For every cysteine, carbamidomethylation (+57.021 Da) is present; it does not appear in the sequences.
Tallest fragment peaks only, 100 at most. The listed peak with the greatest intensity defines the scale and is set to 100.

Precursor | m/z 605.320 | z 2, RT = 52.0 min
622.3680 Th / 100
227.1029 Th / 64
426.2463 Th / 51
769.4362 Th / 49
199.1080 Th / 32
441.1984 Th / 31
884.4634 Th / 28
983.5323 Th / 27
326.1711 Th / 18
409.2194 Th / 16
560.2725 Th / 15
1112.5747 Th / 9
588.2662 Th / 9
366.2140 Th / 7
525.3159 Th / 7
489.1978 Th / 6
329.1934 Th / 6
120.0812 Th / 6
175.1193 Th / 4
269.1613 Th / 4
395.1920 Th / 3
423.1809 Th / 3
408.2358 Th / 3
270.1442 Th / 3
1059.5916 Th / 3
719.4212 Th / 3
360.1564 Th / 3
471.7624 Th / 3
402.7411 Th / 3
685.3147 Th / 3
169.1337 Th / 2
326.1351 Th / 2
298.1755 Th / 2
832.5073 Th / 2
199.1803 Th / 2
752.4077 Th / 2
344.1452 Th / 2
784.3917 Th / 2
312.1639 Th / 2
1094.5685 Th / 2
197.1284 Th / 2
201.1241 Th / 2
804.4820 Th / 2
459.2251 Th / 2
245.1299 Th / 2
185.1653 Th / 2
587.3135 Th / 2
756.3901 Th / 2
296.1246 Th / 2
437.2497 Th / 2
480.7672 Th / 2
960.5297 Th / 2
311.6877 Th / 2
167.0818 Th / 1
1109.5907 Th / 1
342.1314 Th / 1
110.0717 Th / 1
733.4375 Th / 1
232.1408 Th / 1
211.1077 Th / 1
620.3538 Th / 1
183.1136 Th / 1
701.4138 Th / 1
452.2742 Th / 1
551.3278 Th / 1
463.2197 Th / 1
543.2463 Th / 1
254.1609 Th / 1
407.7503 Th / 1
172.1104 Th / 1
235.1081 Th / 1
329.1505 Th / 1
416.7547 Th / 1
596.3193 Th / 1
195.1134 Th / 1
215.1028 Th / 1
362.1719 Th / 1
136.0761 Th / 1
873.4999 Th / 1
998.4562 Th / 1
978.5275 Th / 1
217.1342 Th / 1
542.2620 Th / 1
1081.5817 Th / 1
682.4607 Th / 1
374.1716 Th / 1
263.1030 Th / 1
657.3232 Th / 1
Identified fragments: 175.12 [y1 +R] | 232.14 [y2 +G] | 329.19 [y3 +P] | 426.25 [y4 +P] | 525.32 [y5 +V] | 622.37 [y6 +P] | 311.69 [y6++] | 769.44 [y7 +F] | 884.46 [y8 +D] | 983.53 [y9 +V] | 1112.57 [y10 +E] | 227.10 [b2 +PE] | 326.17 [b3 +V] | 441.20 [b4 +D] | 588.27 [b5 +F] | 685.31 [b6 +P] | 784.39 [b7 +V] | 312.16 [y3-NH3] | 408.24 [y4-H2O] | 409.22 [y4-NH3] | 752.41 [y7-NH3] | 1094.57 [y10-H2O] | 199.11 [a2] | 298.18 [a3] | 560.27 [a5] | 657.32 [a6] | 756.39 [a7] | 169.13 [PV-CO internal] | 195.11 [PP internal] | 197.13 [PV internal] | 215.10 [VD internal] | 217.13 [FP-CO internal] | 235.11 [DF-CO internal] | 245.13 [FP internal] | 263.10 [DF internal] | 326.14 [EVD-H2O internal] | 344.15 [EVD internal] | 360.16 [DFP internal] | 362.17 [VDF internal] | 459.23 [VDFP internal] | 120.08 [immonium F]
Putative IDs:
1. PEVDFPVPPGR, probability 99%
PTMs: none; Theoretical neutral mass: 1208.6190 Da; Taxon: Homo sapiens; Stretches of unproven order: none

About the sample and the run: This one is from Homo sapiens. Fragmentation was done with HCD.